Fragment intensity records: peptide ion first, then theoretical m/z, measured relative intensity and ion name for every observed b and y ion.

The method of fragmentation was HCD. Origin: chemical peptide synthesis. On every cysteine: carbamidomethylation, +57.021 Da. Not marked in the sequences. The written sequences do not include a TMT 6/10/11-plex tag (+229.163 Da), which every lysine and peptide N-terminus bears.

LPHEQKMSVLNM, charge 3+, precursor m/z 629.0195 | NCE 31
[150.058, 22] [y(1)] | [264.101, 51] [y(2)] | [289.187, 39] [b(3)++] | [343.254, 56] [b(1)] | [353.708, 32] [b(4)++]
[377.185, 12] [y(3)] | [417.737, 32] [b(5)++] | [440.307, 12] [b(2)] | [577.366, 34] [b(3)] | [596.366, 49] [b(6)++]
[661.886, 29] [b(7)++] | [705.402, 49] [b(8)++] | [706.409, 24] [b(4)] | [754.937, 100] [b(9)++] | [811.479, 68] [b(10)++]
[868.500, 24] [b(11)++] | [1051.584, 5] [y(7)]

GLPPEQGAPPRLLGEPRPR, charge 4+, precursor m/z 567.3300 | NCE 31
[175.119, 3] [y(1)] | [263.166, 100] [y(4)++] | [400.276, 38] [b(2)] | [497.328, 3] [b(3)] | [515.299, 15] [y(14)+++]
[525.326, 3] [y(4)] | [558.313, 3] [y(15)+++] | [623.015, 15] [y(17)+++] | [644.386, 18] [y(11)++] | [679.904, 3] [y(12)++]
[708.415, 21] [y(13)++] | [723.424, 18] [b(5)] | [772.444, 15] [y(14)++] | [836.966, 6] [y(15)++] | [871.494, 62] [b(15)++]
[885.492, 6] [y(16)++]

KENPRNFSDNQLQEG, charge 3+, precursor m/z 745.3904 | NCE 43
[205.082, 4] [y(2)] | [294.218, 6] [b(1)++] | [333.140, 4] [y(3)] | [358.739, 20] [b(2)++] | [415.760, 31] [b(3)++]
[464.287, 3] [b(4)++] | [542.337, 14] [b(5)++] | [587.428, 13] [b(1)] | [599.359, 7] [b(6)++] | [672.893, 3] [b(7)++]
[716.471, 11] [b(2)] | [773.923, 100] [b(9)++] | [830.514, 14] [b(3)] | [830.944, 56] [b(10)++] | [894.973, 21] [b(11)++]
[927.566, 1] [b(4)] | [951.515, 2] [b(12)++]

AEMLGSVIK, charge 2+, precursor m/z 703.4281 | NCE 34
[301.207, 22] [b(1)] | [376.276, 100] [y(1)] | [430.250, 47] [b(2)] | [489.360, 48] [y(2)] | [561.290, 33] [b(3)]
[674.374, 36] [b(4)] | [732.482, 51] [y(5)] | [818.428, 15] [b(6)] | [845.566, 26] [y(6)] | [917.496, 24] [b(7)]
[976.606, 18] [y(7)] | [1030.580, 33] [b(8)] | [1105.649, 19] [y(8)]

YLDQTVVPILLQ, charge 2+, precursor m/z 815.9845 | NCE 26
[147.076, 13] [y(1)] | [260.160, 13] [y(2)] | [373.245, 4] [y(3)] | [583.381, 29] [y(5)] | [621.345, 3] [b(3)]
[682.450, 4] [y(6)] | [749.403, 1] [b(4)] | [850.451, 5] [b(5)] | [949.519, 26] [b(6)] | [1048.588, 100] [b(7)]
[1258.724, 15] [b(9)] | [1371.808, 13] [b(10)] | [1484.893, 5] [b(11)]

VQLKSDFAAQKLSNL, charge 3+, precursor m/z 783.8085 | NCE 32
[329.239, 10] [b(1)] | [333.177, 1] [y(3)] | [457.297, 5] [b(2)] | [464.323, 7] [b(4)++] | [507.839, 3] [b(5)++]
[565.353, 100] [b(6)++] | [570.381, 3] [b(3)] | [638.887, 14] [b(7)++] | [674.405, 20] [b(8)++] | [709.924, 12] [b(9)++]
[773.953, 7] [b(10)++] | [803.519, 6] [y(5)] | [890.522, 5] [y(12)++] | [931.577, 11] [y(6)] | [947.064, 6] [y(13)++]
[952.582, 4] [b(11)++] | [1002.615, 14] [y(7)] | [1009.124, 2] [b(12)++] | [1011.093, 15] [y(14)++] | [1052.640, 3] [b(13)++]
[1073.652, 6] [y(8)] | [1129.698, 3] [b(6)] | [1220.720, 26] [y(9)] | [1335.747, 2] [y(10)] | [1347.804, 1] [b(8)]
[1422.779, 3] [y(11)]